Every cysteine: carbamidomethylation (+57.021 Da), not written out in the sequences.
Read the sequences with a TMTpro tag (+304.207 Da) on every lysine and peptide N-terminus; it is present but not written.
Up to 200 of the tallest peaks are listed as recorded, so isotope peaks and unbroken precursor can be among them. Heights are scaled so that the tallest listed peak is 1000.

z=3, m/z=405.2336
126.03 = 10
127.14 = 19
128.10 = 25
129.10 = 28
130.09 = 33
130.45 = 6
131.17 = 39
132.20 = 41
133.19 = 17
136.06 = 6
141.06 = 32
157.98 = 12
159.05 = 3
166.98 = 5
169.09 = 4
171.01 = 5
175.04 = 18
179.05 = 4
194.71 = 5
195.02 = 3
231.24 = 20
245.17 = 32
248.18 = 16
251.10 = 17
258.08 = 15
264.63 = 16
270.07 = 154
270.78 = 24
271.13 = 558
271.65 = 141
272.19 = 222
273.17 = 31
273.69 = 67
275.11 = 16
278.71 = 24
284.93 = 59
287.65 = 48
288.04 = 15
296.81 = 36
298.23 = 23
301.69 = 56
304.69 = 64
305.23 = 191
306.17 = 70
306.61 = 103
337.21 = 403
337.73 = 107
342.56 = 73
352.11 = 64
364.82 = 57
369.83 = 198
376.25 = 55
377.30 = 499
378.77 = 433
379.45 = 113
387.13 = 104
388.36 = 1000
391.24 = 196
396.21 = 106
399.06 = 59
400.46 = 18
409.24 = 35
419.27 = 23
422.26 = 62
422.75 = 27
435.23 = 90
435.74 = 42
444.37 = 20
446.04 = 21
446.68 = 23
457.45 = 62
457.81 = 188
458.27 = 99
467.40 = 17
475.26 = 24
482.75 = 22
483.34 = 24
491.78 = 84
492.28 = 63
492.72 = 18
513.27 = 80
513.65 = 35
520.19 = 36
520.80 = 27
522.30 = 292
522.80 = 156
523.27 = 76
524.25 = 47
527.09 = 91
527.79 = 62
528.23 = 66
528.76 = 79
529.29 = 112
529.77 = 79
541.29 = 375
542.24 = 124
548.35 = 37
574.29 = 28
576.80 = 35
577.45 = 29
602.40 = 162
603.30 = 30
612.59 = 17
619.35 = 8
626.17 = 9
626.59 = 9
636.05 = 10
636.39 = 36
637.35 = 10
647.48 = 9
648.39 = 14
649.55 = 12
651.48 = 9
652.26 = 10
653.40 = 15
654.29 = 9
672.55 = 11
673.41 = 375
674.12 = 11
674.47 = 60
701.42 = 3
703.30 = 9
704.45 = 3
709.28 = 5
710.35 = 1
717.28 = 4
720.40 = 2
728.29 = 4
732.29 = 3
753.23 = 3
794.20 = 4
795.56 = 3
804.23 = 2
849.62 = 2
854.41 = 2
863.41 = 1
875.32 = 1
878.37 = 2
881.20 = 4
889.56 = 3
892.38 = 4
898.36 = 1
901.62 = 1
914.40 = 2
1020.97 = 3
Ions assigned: 272.19 [y2 +PR], 387.13 [y3 +D], 541.29 [y5 +PG], 271.13 [y5^2], 306.61 [y6^2 +A], 602.40 [b3 +SPL], 673.41 [b4 +A], 337.21 [b4^2], 542.24 [y5 13C], 603.30 [b3 13C]
Top candidate: SPLAPGDPR
Match probability: 99%
Modified residues: only the fixed ones
Error: +0.2 ppm
Matched intensity: 26%
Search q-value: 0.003
Measured neutral mass: 1212.679 Da
Order not shown by the fragments: S1-L3, P5-G6, P8-R9

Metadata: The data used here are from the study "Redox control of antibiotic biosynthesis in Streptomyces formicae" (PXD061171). Biological source: Streptomyces formicae. Recorded for this sample: material: whole-cell biomass; medium: SFM agar; time: 5 days growth. Proteolysis was carried out with trypsin. Spectra were acquired by CID fragmentation; the instrument was Orbitrap Eclipse. MS2 resolution: low (0.5 m/z tolerance).